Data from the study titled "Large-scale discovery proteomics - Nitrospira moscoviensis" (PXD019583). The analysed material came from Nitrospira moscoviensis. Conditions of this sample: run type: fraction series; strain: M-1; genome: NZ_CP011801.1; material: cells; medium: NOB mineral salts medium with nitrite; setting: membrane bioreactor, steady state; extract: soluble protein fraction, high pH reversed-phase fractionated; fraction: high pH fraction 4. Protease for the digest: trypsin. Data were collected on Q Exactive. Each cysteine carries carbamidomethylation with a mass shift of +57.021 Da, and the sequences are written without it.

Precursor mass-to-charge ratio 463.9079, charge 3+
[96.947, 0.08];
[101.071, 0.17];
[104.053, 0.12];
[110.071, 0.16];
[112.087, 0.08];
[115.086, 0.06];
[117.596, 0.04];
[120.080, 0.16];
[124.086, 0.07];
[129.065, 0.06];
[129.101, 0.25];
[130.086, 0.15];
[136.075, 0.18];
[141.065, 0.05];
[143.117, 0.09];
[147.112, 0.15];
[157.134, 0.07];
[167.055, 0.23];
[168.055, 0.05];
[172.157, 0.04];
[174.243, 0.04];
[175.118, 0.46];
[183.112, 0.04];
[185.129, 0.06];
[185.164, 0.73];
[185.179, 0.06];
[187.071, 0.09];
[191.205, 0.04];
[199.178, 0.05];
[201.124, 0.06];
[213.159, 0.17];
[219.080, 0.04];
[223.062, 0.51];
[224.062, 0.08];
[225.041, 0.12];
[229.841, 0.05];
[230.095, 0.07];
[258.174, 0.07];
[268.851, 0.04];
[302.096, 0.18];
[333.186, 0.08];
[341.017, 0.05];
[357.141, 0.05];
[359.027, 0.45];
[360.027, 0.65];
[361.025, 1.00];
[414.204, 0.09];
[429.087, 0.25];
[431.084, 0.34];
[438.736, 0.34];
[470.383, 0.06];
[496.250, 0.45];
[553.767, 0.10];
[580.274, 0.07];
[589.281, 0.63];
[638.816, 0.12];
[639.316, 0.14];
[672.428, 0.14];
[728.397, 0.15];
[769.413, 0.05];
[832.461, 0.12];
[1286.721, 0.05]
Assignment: LVADDMTEALRR, probability 0.99
Formula: C57H100N18O20S; Theoretical neutral mass: 1388.7082 Da; Mass error: -4.5 ppm; Intensity explained: 36%; Protein match: Glycoside hydrolase 15-related protein (NITMOv2_4215, A0A0K2GIA9); Protein positions: 496-507
Fragment ions: y1 175.118 | y4++ 258.174 | y7++ 438.736 | y8++ 496.250 | y9++ 553.767 | y10++ 589.281 | y11++ 638.816 | b2 213.159 | y6-NH3 728.397 | y10-H2O++ 580.274 | a2 185.164 | internal ADD 302.096 | Imm-M 104.053 | Imm-R-NH3 112.087 | y11++ 13C 639.316